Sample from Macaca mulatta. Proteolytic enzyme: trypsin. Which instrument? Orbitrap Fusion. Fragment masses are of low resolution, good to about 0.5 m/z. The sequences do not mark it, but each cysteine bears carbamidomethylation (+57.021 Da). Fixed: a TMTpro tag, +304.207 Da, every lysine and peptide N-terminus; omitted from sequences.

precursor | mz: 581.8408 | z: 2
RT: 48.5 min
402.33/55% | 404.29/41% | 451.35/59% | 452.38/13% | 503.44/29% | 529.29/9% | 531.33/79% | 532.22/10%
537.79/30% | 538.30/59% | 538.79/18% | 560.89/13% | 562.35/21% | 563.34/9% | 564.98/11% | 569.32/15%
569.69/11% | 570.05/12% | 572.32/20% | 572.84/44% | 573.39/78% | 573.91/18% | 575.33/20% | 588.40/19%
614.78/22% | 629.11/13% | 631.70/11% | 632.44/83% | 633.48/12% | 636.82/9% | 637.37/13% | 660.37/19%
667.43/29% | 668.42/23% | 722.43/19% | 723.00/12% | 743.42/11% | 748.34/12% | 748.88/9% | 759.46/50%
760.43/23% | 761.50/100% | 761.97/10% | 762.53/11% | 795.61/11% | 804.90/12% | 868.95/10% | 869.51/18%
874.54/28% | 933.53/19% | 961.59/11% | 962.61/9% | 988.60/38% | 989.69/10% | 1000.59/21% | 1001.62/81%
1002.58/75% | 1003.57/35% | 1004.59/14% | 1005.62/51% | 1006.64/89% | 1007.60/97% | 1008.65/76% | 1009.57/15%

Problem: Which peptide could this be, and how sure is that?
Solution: {"VVEELNR": "99%"}

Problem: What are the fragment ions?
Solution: 402.33 y3, 404.29 b1, 503.44 b2, 531.33 y4, 532.22 y4 isotope, 572.84 prec-H2O^2, 632.44 b3, 633.48 b3 isotope, 660.37 y5, 743.42 b4-H2O, 759.46 y6, 760.43 y6 isotope, 761.50 b4, 874.54 b5, 988.60 b6, 989.69 b6 isotope

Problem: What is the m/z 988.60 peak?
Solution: That's b6 at m/z 988.60, in other words the first 6 residues (VVEELN), charge 1+.